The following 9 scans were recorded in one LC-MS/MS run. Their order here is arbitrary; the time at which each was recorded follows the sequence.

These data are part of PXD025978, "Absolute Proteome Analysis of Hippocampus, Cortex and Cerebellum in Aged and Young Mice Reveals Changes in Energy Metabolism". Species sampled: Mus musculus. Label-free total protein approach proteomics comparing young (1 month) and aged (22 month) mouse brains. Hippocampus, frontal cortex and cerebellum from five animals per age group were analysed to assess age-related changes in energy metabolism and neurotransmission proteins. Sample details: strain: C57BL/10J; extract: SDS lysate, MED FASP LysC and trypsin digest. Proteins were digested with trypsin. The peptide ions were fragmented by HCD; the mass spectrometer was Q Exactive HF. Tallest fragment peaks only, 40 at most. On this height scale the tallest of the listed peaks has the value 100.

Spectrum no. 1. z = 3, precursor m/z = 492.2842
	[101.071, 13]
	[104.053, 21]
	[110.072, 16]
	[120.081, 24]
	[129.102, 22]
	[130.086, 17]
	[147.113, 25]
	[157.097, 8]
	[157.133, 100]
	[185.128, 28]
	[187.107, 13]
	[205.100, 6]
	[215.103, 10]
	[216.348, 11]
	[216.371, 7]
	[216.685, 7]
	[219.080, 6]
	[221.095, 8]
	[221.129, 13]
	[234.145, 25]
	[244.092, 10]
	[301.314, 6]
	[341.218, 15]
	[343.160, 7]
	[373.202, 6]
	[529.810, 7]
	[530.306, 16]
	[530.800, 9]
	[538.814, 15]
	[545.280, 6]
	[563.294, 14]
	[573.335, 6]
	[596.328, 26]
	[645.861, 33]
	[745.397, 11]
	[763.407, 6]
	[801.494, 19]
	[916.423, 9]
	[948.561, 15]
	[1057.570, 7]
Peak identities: 147.113 = y1 +K, 234.145 = y2 +S, 801.494 = y7, 948.561 = y8 +F, 538.814 = y9++ +Q, 596.328 = y10++ +D, 645.861 = y11++ +V, 185.128 = b2 +AI, 129.102 = y1-H2O, 130.086 = y1-NH3, 529.810 = y9-H2O++, 530.306 = y9-NH3++, 157.133 = a2, 187.107 = internal-VD-CO, 215.103 = internal-VD, 244.092 = internal-DQ, 343.160 = internal-VDQ, 101.071 = imm. Q, 120.081 = imm. F
Proposed peptide: AIVDQFGQRIISK - 99%
Eluted at 66.2 min

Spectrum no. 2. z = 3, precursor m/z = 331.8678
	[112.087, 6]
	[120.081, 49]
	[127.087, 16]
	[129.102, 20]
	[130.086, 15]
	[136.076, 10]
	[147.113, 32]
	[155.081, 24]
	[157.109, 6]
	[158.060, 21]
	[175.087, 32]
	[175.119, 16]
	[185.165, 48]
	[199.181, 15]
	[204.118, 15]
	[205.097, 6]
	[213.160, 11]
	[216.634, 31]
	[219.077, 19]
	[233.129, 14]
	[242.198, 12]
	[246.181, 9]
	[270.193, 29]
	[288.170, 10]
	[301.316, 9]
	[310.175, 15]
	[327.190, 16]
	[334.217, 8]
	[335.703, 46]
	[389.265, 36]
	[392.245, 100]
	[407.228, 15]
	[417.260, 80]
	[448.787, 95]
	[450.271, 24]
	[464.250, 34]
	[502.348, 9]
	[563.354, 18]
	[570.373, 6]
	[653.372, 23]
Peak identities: 147.113 = y1 +K, 310.175 = y2 +Y, 407.228 = y3 +P, 204.118 = y3++, 464.250 = y4 +G, 270.193 = b2 +RL, 417.260 = b3 +F, 129.102 = y1-H2O, 130.086 = y1-NH3, 127.087 = b2-NH3++, 242.198 = a2, 389.265 = a3, 112.087 = imm. R-NH3, 120.081 = imm. F, 136.076 = imm. Y
Proposed peptide: RLFLGPYK - 99%
Eluted at 52.4 min

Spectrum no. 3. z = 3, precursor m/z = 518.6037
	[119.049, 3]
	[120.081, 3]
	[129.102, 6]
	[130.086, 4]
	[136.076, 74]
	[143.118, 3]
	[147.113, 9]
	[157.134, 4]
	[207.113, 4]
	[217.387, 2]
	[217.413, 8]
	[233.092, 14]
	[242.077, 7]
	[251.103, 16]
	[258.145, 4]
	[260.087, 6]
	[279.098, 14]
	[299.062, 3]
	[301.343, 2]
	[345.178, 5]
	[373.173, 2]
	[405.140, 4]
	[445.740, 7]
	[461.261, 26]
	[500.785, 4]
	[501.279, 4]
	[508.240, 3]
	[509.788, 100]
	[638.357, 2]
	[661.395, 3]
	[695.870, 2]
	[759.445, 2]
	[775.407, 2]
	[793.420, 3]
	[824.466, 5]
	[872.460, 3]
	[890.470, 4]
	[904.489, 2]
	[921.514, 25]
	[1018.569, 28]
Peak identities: 147.113 = y1 +K, 661.395 = y6, 824.466 = y7 +Y, 921.514 = y8 +P, 461.261 = y8++, 1018.569 = y9 +P, 509.788 = y9++, 638.357 = y12++ +SGI, 695.870 = y13++ +D, 279.098 = b2 +YD, 129.102 = y1-H2O, 130.086 = y1-NH3, 904.489 = y8-NH3, 500.785 = y9-H2O++, 501.279 = y9-NH3++, 405.140 = b4-H2O, 251.103 = a2, 242.077 = internal-DSG-H2O, 258.145 = internal-SGI, 260.087 = internal-DSG, 373.173 = internal-DSGI, 136.076 = imm. Y
Proposed peptide: YDSGIPPYSRASLK - 99%
Eluted at 50.1 min

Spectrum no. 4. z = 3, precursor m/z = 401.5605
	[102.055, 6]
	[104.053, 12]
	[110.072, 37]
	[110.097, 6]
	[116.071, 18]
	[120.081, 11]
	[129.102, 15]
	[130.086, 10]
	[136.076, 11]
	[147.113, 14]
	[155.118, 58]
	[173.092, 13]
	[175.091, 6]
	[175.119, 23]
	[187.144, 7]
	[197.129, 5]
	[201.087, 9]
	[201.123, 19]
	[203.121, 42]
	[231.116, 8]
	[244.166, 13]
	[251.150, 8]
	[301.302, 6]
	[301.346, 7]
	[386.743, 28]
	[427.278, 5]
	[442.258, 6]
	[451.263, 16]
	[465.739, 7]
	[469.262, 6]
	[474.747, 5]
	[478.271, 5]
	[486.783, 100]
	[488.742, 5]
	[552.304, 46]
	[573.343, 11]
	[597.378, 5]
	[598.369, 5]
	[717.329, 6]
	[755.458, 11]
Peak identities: 175.119 = y1 +R, 386.743 = y7++, 451.263 = y8++ +E, 486.783 = y9++ +A, 552.304 = y10++ +M, 231.116 = b2 +VM, 427.278 = y3-NH3, 597.378 = y5-NH3, 755.458 = y7-NH3, 442.258 = y8-H2O++, 478.271 = y9-NH3++, 203.121 = a2, 173.092 = internal-TA, 201.087 = internal-AE, 102.055 = imm. E, 104.053 = imm. M
Proposed peptide: VMAEGTAVLRR - 99%
Eluted at 37.9 min

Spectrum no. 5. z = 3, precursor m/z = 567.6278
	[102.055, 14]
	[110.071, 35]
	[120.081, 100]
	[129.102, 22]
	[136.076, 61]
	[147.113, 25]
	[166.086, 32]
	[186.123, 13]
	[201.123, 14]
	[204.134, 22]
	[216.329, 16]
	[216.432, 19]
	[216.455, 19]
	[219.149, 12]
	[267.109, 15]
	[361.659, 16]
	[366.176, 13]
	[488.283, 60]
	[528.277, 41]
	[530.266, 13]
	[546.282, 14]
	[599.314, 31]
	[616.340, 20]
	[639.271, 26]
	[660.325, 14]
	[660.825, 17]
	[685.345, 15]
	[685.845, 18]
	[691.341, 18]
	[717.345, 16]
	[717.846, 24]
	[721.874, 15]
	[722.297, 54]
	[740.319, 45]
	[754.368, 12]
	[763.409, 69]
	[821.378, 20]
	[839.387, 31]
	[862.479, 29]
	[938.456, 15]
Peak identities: 147.113 = y1 +K, 204.134 = y2 +G, 488.283 = y6, 616.340 = y7 +Q, 763.409 = y8 +F, 862.479 = y9 +V, 267.109 = b2 +HE, 366.176 = b3 +V, 639.271 = b6 +SGE, 740.319 = b7 +T, 839.387 = b8 +V, 938.456 = b9 +V, 129.102 = y1-H2O, 186.123 = y2-H2O, 599.314 = y7-NH3, 361.659 = b7-H2O++, 821.378 = b8-H2O, 201.123 = internal-TV, 102.055 = imm. E, 110.071 = imm. H, 120.081 = imm. F
Proposed peptide: HEVSGETVVFQGGGLGK - 90%
Eluted at 56.1 min

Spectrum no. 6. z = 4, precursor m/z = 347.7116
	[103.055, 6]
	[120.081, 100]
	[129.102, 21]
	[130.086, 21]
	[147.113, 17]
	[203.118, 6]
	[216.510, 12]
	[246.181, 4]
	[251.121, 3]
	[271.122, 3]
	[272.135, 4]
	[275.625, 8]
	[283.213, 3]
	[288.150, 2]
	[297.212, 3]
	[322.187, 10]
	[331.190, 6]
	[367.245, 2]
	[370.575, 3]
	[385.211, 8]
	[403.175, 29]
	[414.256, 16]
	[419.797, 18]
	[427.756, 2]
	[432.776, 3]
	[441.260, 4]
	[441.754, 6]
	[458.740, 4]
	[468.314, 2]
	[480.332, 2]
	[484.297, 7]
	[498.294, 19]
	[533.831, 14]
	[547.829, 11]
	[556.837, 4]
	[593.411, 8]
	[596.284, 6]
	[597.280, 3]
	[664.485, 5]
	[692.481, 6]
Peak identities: 147.113 = y1 +K, 246.181 = y2 +V, 419.797 = y7++, 370.575 = y9+++ +RD, 414.256 = y10+++ +M, 275.625 = b4++, 458.740 = b7++ +PIR, 129.102 = y1-H2O, 130.086 = y1-NH3, 251.121 = a2, 272.135 = internal-RD, 288.150 = internal-MR, 367.245 = internal-PIR, 403.175 = internal-MRD, 480.332 = internal-PIRI, 593.411 = internal-PIRIL, 692.481 = internal-PIRILV, 120.081 = imm. F
Proposed peptide: FMRDPIRILVK - 99%
Eluted at 67.3 min

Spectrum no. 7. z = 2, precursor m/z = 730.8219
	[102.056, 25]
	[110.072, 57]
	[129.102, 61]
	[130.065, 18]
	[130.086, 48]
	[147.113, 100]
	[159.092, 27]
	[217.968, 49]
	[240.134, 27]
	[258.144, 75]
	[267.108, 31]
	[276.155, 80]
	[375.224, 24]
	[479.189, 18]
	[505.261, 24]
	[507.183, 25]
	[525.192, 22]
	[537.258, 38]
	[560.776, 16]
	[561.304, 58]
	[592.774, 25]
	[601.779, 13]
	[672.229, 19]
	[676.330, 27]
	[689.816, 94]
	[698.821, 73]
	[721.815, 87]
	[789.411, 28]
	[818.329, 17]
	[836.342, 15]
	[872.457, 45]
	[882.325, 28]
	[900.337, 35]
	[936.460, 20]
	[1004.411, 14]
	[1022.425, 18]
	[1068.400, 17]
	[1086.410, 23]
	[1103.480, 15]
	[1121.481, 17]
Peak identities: 147.113 = y1 +K, 276.155 = y2 +E, 375.224 = y3 +V, 561.304 = y4 +W, 676.330 = y5 +D, 789.411 = y6 +I, 537.258 = y8++ +HM[Oxidation], 601.779 = y9++ +E, 525.192 = b4, 672.229 = b5 +M[Oxidation], 900.337 = b7 +ID, 1086.410 = b8 +W, 129.102 = y1-H2O, 130.086 = y1-NH3, 258.144 = y2-H2O, 872.457 = y7-CH4SO, 505.261 = y8-CH4SO++, 592.774 = y9-H2O++, 507.183 = b4-H2O, 836.342 = b7-CH4SO, 882.325 = b7-H2O, 1022.425 = b8-CH4SO, 1068.400 = b8-H2O, 102.056 = a1, 698.821 = precursor-CH4SO++, 721.815 = precursor-H2O++, 267.108 = internal-EH, 110.072 = imm. H, 159.092 = imm. W
Proposed peptide: EEEHM[Oxidation]IDWVEK - 99%
Eluted at 44.9 min

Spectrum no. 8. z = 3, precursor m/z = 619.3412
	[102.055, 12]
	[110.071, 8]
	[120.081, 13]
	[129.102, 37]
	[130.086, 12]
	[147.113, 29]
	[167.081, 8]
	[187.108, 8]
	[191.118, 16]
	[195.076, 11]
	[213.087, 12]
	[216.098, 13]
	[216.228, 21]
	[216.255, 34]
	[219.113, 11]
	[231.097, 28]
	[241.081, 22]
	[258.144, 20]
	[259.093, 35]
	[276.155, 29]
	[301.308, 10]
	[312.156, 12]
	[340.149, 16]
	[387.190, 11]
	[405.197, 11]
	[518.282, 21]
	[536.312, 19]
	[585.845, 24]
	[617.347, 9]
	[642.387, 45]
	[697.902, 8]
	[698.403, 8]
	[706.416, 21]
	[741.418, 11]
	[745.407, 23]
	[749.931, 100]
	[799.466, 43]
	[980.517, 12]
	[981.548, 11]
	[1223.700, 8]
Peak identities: 147.113 = y1 +K, 276.155 = y2 +E, 405.197 = y3 +E, 518.282 = y4 +L, 617.347 = y5 +V, 745.407 = y7 +GA, 536.312 = y10++ +RGL, 585.845 = y11++ +V, 642.387 = y12++ +L, 706.416 = y13++ +Q, 749.931 = y14++ +S, 799.466 = y15++ +V, 259.093 = b2 +EE, 129.102 = y1-H2O, 130.086 = y1-NH3, 258.144 = y2-H2O, 387.190 = y3-H2O, 697.902 = y13-NH3++, 741.418 = y14-NH3++, 241.081 = b2-H2O, 340.149 = b3-H2O, 980.517 = b9-H2O, 102.055 = a1, 231.097 = a2, 187.108 = internal-VS, 216.098 = internal-SQ, 698.403 = y13-NH3++ M+1
Proposed peptide: EEVSQLVRGLGAVLEEK - 99%
Eluted at 102.2 min

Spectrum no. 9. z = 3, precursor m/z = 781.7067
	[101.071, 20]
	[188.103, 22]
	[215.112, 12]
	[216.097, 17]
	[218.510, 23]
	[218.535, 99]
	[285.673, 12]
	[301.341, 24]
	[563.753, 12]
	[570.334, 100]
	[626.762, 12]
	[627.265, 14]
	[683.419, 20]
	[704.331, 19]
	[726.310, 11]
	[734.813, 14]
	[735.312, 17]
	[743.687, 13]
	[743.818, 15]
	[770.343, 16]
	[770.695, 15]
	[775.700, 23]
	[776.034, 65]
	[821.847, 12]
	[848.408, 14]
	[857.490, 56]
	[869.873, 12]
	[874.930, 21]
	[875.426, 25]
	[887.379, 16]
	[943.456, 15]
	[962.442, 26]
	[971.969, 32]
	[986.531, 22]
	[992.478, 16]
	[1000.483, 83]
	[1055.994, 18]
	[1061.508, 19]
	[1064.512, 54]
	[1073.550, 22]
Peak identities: 570.334 = y5, 285.673 = y5++, 683.419 = y6 +L, 857.490 = y8 +SS, 986.531 = y9 +E, 1073.550 = y10 +S, 874.930 = y17++, 943.456 = y18++ +H, 971.969 = y19++ +G, 1000.483 = y20++ +G, 1064.512 = y21++ +Q, 743.687 = y22+++ +T, 216.097 = b2 +NT, 563.753 = b11++, 743.818 = b15++, 887.379 = b18++ +SSL, 1055.994 = y21-NH3++, 627.265 = b13-NH3++, 734.813 = b15-H2O++, 735.312 = b15-NH3++, 821.847 = b17-H2O++, 188.103 = a2, 775.700 = precursor-H2O+++, 776.034 = precursor-NH3+++, 101.071 = imm. Q, 875.426 = y17++ M+1
Proposed peptide: NTQGGHSRNSSGSSESSLPNLAR - 99%
Eluted at 30.6 min